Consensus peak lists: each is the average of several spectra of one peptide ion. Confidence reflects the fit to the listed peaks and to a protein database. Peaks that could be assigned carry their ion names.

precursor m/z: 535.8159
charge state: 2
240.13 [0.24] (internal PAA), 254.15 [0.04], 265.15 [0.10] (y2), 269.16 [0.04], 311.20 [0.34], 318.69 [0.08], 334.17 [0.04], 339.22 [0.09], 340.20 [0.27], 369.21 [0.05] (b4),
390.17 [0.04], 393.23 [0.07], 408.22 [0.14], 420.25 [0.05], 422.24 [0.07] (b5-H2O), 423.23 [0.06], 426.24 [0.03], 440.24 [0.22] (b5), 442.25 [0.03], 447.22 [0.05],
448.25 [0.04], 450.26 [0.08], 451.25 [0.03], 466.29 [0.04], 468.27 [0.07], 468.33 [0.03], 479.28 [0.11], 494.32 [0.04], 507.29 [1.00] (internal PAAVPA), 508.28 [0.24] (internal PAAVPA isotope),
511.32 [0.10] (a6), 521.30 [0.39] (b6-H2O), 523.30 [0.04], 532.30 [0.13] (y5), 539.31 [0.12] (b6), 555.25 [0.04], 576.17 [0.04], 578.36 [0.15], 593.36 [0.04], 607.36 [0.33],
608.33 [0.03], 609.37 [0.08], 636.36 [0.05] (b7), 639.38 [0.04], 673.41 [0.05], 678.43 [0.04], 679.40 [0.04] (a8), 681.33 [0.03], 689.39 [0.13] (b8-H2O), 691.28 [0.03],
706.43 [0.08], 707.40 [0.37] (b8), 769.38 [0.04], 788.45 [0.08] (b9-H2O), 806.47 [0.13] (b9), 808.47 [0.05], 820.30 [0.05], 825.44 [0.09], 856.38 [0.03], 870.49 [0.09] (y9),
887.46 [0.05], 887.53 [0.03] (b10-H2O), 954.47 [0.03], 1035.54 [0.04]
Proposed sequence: TVPAAVPAVVF, 99%
Modifications: none | Calculated mass: 1069.6172 Da | Residues the ladder does not order: T1-V2, P3-A4, V10-F11

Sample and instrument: Species of origin: Zea mays. The spectra were recorded with CID fragmentation.